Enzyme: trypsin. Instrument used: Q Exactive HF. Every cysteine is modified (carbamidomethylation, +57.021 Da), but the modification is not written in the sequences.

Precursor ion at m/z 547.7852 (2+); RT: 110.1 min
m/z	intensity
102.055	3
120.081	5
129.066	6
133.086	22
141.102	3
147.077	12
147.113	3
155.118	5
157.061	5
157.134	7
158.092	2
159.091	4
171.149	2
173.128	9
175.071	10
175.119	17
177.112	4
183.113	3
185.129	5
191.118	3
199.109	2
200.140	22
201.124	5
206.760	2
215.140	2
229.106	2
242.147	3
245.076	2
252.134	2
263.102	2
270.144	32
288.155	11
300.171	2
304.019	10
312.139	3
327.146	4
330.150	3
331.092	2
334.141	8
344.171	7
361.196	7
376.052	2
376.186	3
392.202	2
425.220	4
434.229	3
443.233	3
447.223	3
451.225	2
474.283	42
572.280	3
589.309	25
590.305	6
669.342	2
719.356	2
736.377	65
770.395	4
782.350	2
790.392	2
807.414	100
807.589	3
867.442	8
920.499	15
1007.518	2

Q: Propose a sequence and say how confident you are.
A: SSIAFDLWR (confident)

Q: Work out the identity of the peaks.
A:
y1: 175.119
y2: 361.196
y3: 474.283
y4: 589.309
y5: 736.377
y6: 807.414
y7: 920.499
b2: 175.071
b3: 288.155
y1-17: 158.092
y2-17: 344.171
y4-17: 572.280
y5-17: 719.356
y6-17: 790.392
b2-18: 157.061
b3-18: 270.144
a2: 147.077
internal-IA-28: 157.134
internal-SI-28: 173.128
internal-SI-18: 183.113
internal-IA: 185.129
internal-SI: 201.124
internal-FD: 263.102
internal-LW: 300.171
internal-AFD: 334.141
internal-FDL: 376.186
internal-IAFD: 447.223
F immonium: 120.081
W immonium: 159.091